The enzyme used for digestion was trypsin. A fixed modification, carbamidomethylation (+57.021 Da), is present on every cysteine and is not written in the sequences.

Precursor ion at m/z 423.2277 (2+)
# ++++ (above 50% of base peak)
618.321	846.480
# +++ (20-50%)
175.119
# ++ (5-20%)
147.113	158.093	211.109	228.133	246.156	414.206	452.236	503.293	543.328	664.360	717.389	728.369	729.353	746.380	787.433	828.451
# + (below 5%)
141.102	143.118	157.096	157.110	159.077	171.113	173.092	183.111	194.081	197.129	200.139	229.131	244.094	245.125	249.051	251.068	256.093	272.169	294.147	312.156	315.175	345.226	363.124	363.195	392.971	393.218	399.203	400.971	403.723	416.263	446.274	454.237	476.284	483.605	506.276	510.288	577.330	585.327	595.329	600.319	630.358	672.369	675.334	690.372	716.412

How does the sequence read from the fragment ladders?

The precursor at m/z 423.2277, charge 2+, has a neutral mass of 844.441 Da.

The y ions, taken from the C-terminus, build up from water plus a proton (19.018):
y1 175.119: +156.101 = R
y2 246.156: +71.037 = A
y3 345.226: +99.070 = V
y4 416.263: +71.037 = A
y5 503.293: +87.030 = S
y6 618.321: +115.028 = D
y7 746.380: +128.059 = Q
From the last y ion to the intact peptide (MH+): 99.07 = V

The peptide assignment is VQDSAVAR, for which the calculated mass is 844.440 Da.

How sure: secure, 99%
Fragment assignments: 143.118 internal-AV-CO | 157.110 y1-H2O | 158.093 y1-NH3 | 159.077 internal-SA | 171.113 internal-AV | 175.119 y1 | 200.139 a2 | 211.109 b2-NH3 | 228.133 b2 | 229.131 y2-NH3 | 244.094 internal-QD | 246.156 y2 | 345.226 y3 | 416.263 y4 | 503.293 y5 | 618.321 y6 | 728.369 y7-H2O | 729.353 y7-NH3 | 746.380 y7